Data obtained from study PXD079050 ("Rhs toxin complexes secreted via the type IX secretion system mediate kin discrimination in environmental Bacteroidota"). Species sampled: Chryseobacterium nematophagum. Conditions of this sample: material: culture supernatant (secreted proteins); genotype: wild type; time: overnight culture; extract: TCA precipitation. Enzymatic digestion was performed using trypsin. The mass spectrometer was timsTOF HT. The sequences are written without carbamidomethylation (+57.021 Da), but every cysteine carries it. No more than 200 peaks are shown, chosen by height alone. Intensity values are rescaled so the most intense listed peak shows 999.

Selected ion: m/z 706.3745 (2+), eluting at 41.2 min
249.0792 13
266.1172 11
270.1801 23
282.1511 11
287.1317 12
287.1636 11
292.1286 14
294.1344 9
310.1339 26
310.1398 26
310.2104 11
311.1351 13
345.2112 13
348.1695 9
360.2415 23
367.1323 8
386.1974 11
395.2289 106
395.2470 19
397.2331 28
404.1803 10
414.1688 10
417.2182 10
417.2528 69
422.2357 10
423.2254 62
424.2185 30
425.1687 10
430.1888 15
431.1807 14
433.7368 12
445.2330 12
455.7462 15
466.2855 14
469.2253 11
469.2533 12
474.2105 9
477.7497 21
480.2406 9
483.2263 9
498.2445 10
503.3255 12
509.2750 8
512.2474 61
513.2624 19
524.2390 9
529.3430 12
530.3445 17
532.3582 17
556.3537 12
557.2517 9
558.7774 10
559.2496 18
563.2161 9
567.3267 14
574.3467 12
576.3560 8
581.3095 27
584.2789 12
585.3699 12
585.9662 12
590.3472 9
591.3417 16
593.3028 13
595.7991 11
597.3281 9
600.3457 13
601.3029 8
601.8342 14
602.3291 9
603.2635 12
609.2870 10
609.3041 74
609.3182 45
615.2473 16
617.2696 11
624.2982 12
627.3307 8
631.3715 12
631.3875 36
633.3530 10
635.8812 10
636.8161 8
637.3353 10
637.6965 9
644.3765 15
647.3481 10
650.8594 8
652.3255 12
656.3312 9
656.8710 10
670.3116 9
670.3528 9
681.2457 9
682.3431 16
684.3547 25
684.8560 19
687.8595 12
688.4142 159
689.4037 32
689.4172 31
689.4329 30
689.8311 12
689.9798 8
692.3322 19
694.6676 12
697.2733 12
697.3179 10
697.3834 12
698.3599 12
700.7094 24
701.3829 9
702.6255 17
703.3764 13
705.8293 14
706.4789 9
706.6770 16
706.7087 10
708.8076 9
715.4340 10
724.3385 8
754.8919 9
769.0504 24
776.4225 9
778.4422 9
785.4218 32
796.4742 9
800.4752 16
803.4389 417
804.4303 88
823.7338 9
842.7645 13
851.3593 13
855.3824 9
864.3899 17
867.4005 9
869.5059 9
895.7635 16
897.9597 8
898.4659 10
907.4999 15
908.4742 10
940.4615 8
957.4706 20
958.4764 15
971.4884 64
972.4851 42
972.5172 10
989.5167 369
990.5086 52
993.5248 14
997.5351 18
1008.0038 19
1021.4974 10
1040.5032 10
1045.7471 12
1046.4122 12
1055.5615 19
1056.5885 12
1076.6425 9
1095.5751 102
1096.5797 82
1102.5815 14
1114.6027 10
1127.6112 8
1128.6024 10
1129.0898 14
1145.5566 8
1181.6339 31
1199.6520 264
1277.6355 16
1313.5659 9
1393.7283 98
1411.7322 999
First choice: (pyro)-QTPIWDGTLGGKR (prob. 99%)
Molecular formula: C63H98N18O19; Calculated mass: 1410.7256 Da; Precursor mass error: +6.3 ppm; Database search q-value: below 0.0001; Measured neutral mass: 1410.734 Da; Order not shown by the fragments: G11-R13
Ions assigned: b3-H2O (292.1286); b3 (310.1398); y3 (360.2415); a4 (395.2289); y4 (417.2528); b4 (423.2254); int PIWD (512.2474); y5 (530.3445); a5 (581.3095); b5 (609.3041); y6 (631.3875); y12²⁺ (650.8594); y7 (688.4142); y7 isotope (689.4172); b6 (724.3385); y8-H2O (785.4218); y8 (803.4389); b8-H2O (864.3899); y9 (989.5167); y11-H2O (1181.6339); y11 (1199.6520); prec (1411.7322)